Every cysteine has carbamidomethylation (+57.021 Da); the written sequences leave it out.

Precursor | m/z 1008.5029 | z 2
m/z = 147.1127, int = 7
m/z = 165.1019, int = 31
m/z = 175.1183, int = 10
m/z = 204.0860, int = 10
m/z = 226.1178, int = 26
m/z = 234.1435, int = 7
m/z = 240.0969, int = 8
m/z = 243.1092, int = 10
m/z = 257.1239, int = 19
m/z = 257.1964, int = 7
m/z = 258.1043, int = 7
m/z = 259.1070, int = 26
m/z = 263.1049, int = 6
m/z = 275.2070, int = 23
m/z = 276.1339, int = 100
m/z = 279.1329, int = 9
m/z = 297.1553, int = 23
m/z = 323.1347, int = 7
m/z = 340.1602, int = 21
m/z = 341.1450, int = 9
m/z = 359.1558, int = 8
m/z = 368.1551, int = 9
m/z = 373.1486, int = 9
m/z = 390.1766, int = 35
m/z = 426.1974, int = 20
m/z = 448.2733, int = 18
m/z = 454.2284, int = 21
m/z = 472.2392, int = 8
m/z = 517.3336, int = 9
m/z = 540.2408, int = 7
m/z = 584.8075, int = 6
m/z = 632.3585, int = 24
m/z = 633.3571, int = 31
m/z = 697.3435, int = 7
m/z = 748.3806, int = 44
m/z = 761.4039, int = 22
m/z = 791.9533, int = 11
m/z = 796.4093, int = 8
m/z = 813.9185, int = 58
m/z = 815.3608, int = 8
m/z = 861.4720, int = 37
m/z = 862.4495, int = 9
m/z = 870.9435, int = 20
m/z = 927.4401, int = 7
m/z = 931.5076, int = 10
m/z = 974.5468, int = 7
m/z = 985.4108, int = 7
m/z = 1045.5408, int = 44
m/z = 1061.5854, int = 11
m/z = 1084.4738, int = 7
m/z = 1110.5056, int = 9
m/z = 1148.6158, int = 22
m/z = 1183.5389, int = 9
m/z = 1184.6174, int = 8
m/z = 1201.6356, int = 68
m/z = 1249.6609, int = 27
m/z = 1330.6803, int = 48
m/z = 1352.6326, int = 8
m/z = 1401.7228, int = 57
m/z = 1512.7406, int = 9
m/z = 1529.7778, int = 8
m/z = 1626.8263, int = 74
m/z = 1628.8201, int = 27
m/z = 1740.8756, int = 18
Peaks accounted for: 147.1127 [y1]; 275.2070 [y2]; 517.3336 [y4]; 632.3585 [y5]; 761.4039 [y6]; 931.5076 [y8]; 1045.5408 [y9]; 1201.6356 [y11]; 1330.6803 [y12]; 1401.7228 [y13]; 1529.7778 [y14]; 1626.8263 [y15]; 813.9185 [y15^2]; 1740.8756 [y16]; 870.9435 [y16^2]; 276.1339 [b2]; 390.1766 [b3]; 815.3608 [b7]; 257.1964 [y2-18]; 1184.6174 [y11-17]; 1512.7406 [y14-17]; 259.1070 [b2-17]; 373.1486 [b3-17]; 226.1178 [int(PQ)]; 243.1092 [int(QN)]; 297.1553 [int(PQA)]; 340.1602 [int(QNP)]; 426.1974 [int(PQAE)]
Top hit: FQNPQAEGVNAVEDEIKK
Est. probability: 0.99
Formula: C87H138N24O31; Intensity explained: 62%; Backbone bonds with an ion: 13 of 17; Protein match: AP2-associated protein kinase 1 (Aak1, Q3UHJ0); Position in protein: 202-219; Taxon: Mus musculus; Observed mass: 2014.991 Da; Order taken from the database: F1-Q2, G8-V9, A11-V12, E15-I16

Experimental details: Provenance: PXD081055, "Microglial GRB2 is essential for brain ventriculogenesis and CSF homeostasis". The sample is from Mus musculus. Experimental condition: material: whole brain; genotype: microglia-specific Grb2 knockout (Cx3cr1-Cre Grb2 fl/fl); health: hydrocephalus. The peptides result from digestion with trypsin. The fragmentation method was HCD, and the measurements were made on Q Exactive Plus.